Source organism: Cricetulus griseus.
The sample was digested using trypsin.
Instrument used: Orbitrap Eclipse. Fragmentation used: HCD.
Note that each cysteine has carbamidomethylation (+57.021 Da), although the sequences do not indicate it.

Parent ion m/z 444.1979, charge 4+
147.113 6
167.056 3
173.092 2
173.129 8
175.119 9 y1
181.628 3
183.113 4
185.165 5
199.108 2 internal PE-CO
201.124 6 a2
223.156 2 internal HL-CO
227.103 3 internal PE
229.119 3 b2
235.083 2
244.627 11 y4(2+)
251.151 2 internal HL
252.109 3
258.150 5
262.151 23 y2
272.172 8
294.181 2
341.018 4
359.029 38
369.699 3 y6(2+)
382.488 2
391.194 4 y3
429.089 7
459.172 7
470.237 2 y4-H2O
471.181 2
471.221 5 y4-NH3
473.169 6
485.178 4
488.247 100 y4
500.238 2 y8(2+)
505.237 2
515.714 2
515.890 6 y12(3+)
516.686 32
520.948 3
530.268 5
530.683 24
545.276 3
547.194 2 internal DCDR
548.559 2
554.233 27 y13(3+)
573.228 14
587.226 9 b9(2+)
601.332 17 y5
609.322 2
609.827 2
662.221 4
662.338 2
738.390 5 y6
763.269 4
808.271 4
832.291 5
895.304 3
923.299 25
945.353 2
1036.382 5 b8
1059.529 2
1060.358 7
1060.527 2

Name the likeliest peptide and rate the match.
IDCDRDTCHLPESR
P(correct): 99%
Lower-ranked matches: n/a

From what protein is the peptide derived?
Nucleolar protein 8 (Nol8, G3HP25), residues 672 to 685; number of other genes with the same peptide: 1.